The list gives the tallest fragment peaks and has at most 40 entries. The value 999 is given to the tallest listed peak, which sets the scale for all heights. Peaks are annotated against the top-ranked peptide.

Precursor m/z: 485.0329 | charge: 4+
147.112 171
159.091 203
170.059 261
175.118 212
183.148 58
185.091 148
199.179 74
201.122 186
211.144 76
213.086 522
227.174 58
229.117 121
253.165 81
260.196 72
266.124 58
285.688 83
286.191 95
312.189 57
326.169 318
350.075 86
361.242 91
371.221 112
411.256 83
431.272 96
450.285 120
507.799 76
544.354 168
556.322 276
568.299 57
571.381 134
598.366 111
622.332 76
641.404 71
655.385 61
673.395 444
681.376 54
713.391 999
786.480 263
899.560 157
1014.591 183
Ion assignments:
m/z 175.118: y1
m/z 431.272: y3
m/z 544.354: y4
m/z 673.395: y5
m/z 786.480: y6
m/z 899.560: y7
m/z 450.285: y7^2
m/z 1014.591: y8
m/z 507.799: y8^2
m/z 556.322: y9^2
m/z 371.221: y9^3
m/z 598.366: b5
m/z 713.391: b6
m/z 655.385: y5-H2O
m/z 253.165: b2-NH3
m/z 183.148: IP-CO internal
m/z 185.091: PD-CO internal
m/z 199.179: LI-CO internal
m/z 201.122: ID-CO internal
m/z 211.144: IP internal
m/z 213.086: PD internal
m/z 227.174: LI internal
m/z 229.117: ID internal
m/z 326.169: DIP internal
m/z 568.299: PDLIE internal
m/z 681.376: PDLIEI internal
Peptide: IRTNIDIPDLIEIQKR, probability 99%
Modifications: none | Formula: C85H149N25O26 | Error: -4.2 ppm | Share of listed intensity explained: 77% | Bonds covered: 10 of 15 | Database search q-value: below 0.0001 | From protein: DNA-directed RNA polymerase subunit beta (rpoB, A0A0K2GAJ6) | Residues: 18-33 | Order not shown by the fragments: I1-I5, Q14-K15

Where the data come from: Biological source: Nitrospira moscoviensis. Conditions of this sample: run type: fraction series; strain: M-1; genome: NZ_CP011801.1; material: cells; medium: NOB mineral salts medium with nitrite; setting: membrane bioreactor, steady state; extract: soluble protein fraction, high pH reversed-phase fractionated; fraction: high pH fraction 6. Proteins were subjected to digestion with trypsin. Note that the instrument was Q Exactive.